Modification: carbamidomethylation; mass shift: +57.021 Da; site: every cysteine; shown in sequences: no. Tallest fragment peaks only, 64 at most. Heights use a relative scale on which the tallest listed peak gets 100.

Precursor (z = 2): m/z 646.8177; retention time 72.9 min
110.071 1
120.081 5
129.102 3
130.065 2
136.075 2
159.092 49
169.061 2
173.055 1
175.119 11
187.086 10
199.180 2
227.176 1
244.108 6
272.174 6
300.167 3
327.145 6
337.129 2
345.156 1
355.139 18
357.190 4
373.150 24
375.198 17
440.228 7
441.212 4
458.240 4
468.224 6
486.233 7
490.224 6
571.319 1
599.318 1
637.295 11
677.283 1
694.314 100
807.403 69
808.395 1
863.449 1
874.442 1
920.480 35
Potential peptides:
- EGWLLGFDAER, probability 99%
PTMs: none; Calculated mass: 1291.6197 Da; Precursor error: +0.9 ppm; Intensity explained: 88%; Backbone bonds with an ion: 7 of 10; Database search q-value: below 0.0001; Organism: Sordaria macrospora; Measured neutral mass: 1291.621 Da
Ions assigned:
| m/z | ion |
|---|---|
| 175.119 | y1 |
| 375.198 | y3 |
| 490.224 | y4 |
| 637.295 | y5 |
| 694.314 | y6 |
| 807.403 | y7 |
| 920.480 | y8 |
| 373.150 | b3 |
| 486.233 | b4 |
| 599.318 | b5 |
| 357.190 | y3-18 |
| 677.283 | y6-17 |
| 169.061 | b2-18 |
| 355.139 | b3-18 |
| 468.224 | b4-18 |
| 345.156 | a3 |
| 458.240 | a4 |
| 571.319 | a5 |
| 199.180 | LL-28 internal |
| 227.176 | LL internal |
| 244.108 | GW internal |
| 120.081 | imm. F |
| 159.092 | imm. W |

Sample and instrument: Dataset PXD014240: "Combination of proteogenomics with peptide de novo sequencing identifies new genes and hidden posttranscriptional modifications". Species sampled: Sordaria macrospora. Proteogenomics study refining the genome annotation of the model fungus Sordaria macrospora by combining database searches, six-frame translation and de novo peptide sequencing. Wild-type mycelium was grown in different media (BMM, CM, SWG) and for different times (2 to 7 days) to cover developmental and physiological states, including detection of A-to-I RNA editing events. Experimental condition: strain: R19027 (wild type); genotype: wild type; genome: PRJNA391581; material: mycelium; time: 7 days; medium: BMM liquid medium; method: trypsin digestion, pH 8. Protease used: trypsin.